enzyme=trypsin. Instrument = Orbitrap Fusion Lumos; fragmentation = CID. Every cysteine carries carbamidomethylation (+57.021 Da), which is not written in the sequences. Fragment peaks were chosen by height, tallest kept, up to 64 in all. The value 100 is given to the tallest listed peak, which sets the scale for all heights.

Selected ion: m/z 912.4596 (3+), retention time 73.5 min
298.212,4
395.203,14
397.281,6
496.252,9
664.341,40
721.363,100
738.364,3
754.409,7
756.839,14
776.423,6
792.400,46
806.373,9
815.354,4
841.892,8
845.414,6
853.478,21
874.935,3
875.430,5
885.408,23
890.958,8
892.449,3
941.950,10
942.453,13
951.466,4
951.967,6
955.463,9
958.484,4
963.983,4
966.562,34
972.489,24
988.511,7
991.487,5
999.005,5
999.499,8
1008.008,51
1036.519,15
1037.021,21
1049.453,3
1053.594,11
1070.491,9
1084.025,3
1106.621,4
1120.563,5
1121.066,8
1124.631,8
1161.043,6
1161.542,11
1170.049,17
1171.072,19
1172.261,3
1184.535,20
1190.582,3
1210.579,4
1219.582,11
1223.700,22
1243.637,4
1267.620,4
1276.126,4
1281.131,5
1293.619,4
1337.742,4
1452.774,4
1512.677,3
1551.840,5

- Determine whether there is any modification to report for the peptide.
  The answer is no.

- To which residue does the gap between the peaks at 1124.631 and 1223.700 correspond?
  The interval measures 99.069 and matches valine (V), residue mass 99.068.

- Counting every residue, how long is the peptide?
  Peptide length = 27 residues.

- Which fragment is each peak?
  y3: 395.203
y4: 496.252
y6: 664.341
y7: 721.363
y8: 792.400
y9: 955.463
y10: 1070.491
y11: 1184.535
y14: 1512.677
y14 2+: 756.839
y15 2+: 806.373
y16 2+: 841.892
y17 2+: 885.408
y18 2+: 941.950
y19 2+: 991.487
y21 2+: 1084.025
y23 2+: 1170.049
y24 2+: 1219.582
y25 2+: 1276.126
b3: 298.212
b4: 397.281
b8: 754.409
b9: 853.478
b10: 966.562
b11: 1053.594
b12: 1124.631
b13: 1223.700
b14: 1337.742
b15: 1452.774
b16: 1551.840
y23-H2O 2+: 1161.043
y23-NH3 2+: 1161.542
y24-H2O 2+: 1210.579
y25-NH3 2+: 1267.620
b12-H2O: 1106.621
y18 2+ isotope: 942.453

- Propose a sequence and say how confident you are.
  AIIVGDGQVLSAVNDVNDYAGPATGYR
Conf.: high, 99%

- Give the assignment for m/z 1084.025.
  m/z 1084.025 = y21 2+; the last 21 residues (GQVLSAVNDVNDYAGPATGYR), charge 2+.

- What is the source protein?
  Propanediol dehydratase large subunit (pduC, P37450, Salmonella typhimurium), residues 506 to 532; it is shared, with other genes numbering 5.